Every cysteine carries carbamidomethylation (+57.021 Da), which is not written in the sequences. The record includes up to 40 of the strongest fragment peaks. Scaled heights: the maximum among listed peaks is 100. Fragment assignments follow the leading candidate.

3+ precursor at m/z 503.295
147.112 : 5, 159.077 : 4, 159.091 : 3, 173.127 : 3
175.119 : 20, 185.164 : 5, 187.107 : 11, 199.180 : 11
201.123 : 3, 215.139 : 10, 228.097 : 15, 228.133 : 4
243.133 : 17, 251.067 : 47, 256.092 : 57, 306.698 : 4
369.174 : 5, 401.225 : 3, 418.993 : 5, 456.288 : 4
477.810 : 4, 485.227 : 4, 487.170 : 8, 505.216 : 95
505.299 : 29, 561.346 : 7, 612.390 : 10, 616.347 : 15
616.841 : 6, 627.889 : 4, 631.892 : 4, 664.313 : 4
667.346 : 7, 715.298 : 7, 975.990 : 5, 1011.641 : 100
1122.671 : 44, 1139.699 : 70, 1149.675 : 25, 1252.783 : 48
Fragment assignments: y1 175.119, y5 612.390, y5^2+ 306.698, y8^2+ 477.810, y9 1011.641, y10 1139.699, y11 1252.783, b2 256.092, b3 369.174, b6 667.346, y10-17 1122.671, y10-18^2+ 561.346, a2 228.097, internal IT 215.139, internal NI 228.133
Sequence: (+26.02)-DNIQGITKPAIRR
Confidence in the match: 0.80
Competing matches: other, probability 0.20

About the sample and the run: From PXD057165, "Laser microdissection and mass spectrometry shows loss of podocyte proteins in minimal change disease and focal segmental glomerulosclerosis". The specimen is from Homo sapiens. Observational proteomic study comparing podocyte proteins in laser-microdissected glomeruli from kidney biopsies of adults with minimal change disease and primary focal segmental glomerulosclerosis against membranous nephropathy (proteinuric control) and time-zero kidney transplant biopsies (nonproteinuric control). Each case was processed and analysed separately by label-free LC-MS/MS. Proteolysis was carried out with trypsin. Source instrument: Q Exactive.